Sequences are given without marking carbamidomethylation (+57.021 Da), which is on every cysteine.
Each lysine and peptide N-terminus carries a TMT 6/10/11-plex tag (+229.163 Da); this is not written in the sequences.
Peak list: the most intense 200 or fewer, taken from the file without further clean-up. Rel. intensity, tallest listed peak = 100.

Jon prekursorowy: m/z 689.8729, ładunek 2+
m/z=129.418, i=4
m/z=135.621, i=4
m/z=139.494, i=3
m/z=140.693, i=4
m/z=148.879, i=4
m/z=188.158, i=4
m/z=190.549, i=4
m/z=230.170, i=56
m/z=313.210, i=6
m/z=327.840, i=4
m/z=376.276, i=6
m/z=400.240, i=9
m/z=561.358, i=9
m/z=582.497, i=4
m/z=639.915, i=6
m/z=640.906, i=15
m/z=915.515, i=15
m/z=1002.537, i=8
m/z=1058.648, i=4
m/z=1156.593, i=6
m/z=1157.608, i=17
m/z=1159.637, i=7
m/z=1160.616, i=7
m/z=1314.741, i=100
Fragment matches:
376.28,y1
561.36,y3
915.52,y6
1002.54,y7
400.24,b2-CH4SO
230.17,intact tag
Rank 1: M[Oxidation]SPQEGQK 90%
Monoisotopic mass: 1377.7328 Da | Precursor error: -1.1 ppm | Backbone bonds with an ion: 4 of 7 | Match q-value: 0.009 | From protein: E3 ubiquitin-protein ligase TRIM22 (TRIM22, Q8IYM9) | Protein positions: 86-93 | Organism: Homo sapiens | Observed mass: 1377.731 Da | Order not fixed by the main ion series: P3-E5, G6-Q7

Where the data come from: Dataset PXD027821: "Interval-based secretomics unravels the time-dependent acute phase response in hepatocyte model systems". The sample derives from Homo sapiens. Sample details: material: secretome (cell culture supernatant). The proteins underwent trypsin digestion. Run on Q Exactive.